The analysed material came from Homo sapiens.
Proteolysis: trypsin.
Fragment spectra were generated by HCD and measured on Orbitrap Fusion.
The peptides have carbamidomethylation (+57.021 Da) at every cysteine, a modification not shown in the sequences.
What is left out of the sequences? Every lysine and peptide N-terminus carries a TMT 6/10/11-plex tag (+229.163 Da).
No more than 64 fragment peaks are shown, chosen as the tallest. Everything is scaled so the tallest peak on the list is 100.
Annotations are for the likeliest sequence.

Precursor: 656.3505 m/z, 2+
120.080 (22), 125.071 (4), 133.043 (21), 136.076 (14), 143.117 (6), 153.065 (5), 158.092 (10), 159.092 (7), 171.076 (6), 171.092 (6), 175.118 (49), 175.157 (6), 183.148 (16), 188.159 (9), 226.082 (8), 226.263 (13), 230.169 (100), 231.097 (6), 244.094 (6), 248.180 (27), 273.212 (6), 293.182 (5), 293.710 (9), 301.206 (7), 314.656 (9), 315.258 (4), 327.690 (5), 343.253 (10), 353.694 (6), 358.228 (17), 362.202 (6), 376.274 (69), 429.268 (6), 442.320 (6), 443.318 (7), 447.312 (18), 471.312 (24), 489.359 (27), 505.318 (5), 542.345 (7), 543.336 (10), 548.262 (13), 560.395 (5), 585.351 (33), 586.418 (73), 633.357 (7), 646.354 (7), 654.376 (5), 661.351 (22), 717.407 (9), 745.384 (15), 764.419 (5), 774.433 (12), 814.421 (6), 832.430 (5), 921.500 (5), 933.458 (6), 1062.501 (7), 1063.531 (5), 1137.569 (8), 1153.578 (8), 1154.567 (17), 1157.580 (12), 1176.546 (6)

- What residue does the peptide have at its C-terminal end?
  It is arginine (R).

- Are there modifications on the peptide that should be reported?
  No, none.

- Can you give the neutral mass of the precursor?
  1310.686 Da, found by subtracting 1.00728 from the m/z and multiplying the difference by 2.

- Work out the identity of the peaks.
  175.118,y1
764.419,y6
548.262,b3
661.351,b4
774.433,b5
921.500,b6
1137.569,b8
158.092,y1-NH3
633.357,a4
120.080,Imm-F
133.043,Imm-C(cam)
230.169,cleaved tag

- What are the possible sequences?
  GCTIIFTDR
Match probability: 98%
Next best: none

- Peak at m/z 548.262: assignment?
  Peak at m/z 548.262, assigned b3: the first 3 residues (GCT), charge 1+.